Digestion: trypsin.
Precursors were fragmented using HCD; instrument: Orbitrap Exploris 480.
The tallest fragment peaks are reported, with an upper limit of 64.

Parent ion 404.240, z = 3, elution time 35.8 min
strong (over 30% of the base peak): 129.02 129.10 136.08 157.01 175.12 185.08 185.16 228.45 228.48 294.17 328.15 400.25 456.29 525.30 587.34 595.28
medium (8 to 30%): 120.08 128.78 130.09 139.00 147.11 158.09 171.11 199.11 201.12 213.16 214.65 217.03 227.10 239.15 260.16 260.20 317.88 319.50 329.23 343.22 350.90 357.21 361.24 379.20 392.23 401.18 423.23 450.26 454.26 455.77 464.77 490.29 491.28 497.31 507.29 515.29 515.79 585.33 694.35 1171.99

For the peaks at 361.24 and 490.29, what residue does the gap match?
Subtraction gives 129.05, which matches the residue mass of glutamate (E) (129.04).

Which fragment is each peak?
{"147.11": "y1", "260.20": "y2", "361.24": "y3", "490.29": "y4", "587.34": "y5", "294.17": "y5++", "357.21": "b3", "525.30": "b5", "129.10": "y1-H2O", "130.09": "y1-NH3", "507.29": "b5-H2O", "497.31": "a5", "328.15": "int(PET)"}

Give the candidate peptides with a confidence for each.
KEVPAVPETLK (99%)

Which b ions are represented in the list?
b3 and b5.